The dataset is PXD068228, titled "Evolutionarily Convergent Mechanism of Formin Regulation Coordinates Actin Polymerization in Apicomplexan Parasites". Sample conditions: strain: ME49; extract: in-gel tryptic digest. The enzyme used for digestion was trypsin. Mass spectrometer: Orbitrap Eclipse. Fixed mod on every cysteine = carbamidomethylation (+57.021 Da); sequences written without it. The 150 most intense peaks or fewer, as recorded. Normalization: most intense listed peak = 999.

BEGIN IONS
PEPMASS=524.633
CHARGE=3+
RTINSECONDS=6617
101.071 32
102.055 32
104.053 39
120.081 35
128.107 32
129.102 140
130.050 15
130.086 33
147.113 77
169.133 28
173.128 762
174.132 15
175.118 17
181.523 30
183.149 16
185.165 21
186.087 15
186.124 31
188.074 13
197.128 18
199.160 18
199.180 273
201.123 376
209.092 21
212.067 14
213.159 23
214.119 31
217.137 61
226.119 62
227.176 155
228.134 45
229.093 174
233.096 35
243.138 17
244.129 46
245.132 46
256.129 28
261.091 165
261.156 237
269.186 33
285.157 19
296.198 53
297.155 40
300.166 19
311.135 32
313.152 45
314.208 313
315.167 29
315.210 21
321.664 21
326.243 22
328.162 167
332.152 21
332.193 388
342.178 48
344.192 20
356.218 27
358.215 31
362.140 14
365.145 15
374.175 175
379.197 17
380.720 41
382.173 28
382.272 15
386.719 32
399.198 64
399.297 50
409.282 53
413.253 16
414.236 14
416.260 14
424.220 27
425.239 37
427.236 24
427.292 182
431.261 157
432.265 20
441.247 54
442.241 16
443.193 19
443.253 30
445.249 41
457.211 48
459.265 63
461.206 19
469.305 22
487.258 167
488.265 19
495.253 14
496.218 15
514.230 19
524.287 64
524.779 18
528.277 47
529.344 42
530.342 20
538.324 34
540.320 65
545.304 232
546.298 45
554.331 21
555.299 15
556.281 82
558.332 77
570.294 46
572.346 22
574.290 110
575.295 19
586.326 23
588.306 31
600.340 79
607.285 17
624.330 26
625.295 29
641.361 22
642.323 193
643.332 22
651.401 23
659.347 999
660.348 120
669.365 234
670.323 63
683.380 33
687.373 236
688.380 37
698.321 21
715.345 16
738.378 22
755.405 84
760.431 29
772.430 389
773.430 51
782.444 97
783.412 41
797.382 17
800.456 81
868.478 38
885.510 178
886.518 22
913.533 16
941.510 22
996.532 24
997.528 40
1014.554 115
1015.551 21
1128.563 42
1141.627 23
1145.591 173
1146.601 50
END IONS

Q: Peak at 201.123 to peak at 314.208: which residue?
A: Observed difference: 113.085. Matching residue: leucine or isoleucine (L/I). Residue mass: 113.084.

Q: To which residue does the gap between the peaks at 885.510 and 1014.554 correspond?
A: Gap: 129.044 | Match: glutamate (E) | Residue mass: 129.043

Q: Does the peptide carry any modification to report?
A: No reportable modification.

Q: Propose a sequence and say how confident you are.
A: TVLIMELINNVANK
Reliability: high
Also possible: none

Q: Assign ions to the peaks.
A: imm. E 102.055, imm. M 104.053, y1-H2O 129.102, y1-NH3 130.086, y1 147.113, a2 173.128, a2 iso1 174.132, int(VL-CO) 185.165, int(AN) 186.087, int(NV-CO) 186.124, int(LI-CO) 199.180, b2 201.123, int(VL) 213.159, int(NV) 214.119, int(IM-CO) 217.137, int(LI) 227.176, int(IN) 228.134, int(NN) 229.093, int(ME-CO) 233.096, y2-NH3 244.129, int(IM) 245.132, int(ME) 261.091, y2 261.156, int(NVA) 285.157, b3-H2O 296.198, b3 314.208, y3-NH3 315.167, b3 iso1 315.210, y6-NH3++ 321.664, int(VLI) 326.243, int(NNV) 328.162, y3 332.193, int(INN) 342.178, int(ELI) 356.218, int(LIM) 358.215, int(IME) 374.175, y7++ 386.719, int(NNVA) 399.198, a4 399.297, b4-H2O 409.282, y4-H2O 413.253, y4-NH3 414.236, b4 427.292, y4 431.261, y4 iso1 432.265, int(INNV) 441.247, int(LIME) 487.258, int(LIME) iso1 488.265, y5-NH3 528.277, b5-H2O 540.320, y5 545.304, b5 558.332, y6-NH3 642.323, y6-NH3 iso1 643.332, y6 659.347, y6 iso1 660.348, b6-H2O 669.365, b6 687.373, b6 iso1 688.380, y7-NH3 755.405, y7 772.430, y7 iso1 773.430, b7-H2O 782.444, b7 800.456, y8 885.510, y8 iso1 886.518, y9-NH3 997.528, y9 1014.554, y9 iso1 1015.551, y10-NH3 1128.563, b10 1141.627, y10 1145.591, y10 iso1 1146.601

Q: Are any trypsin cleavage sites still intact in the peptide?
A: Zero.

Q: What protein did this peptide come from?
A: ATP synthase subunit beta (ATPB, A0A125YYY5), residues 234 to 247.

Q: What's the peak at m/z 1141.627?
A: The peak at m/z 1141.627 is assigned to b10, which represents the first 10 residues (TVLIMELINN), charge 1+.

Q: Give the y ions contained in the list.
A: y1, y2, y3, y4, y5, y6, y7, y8, y9 and y10.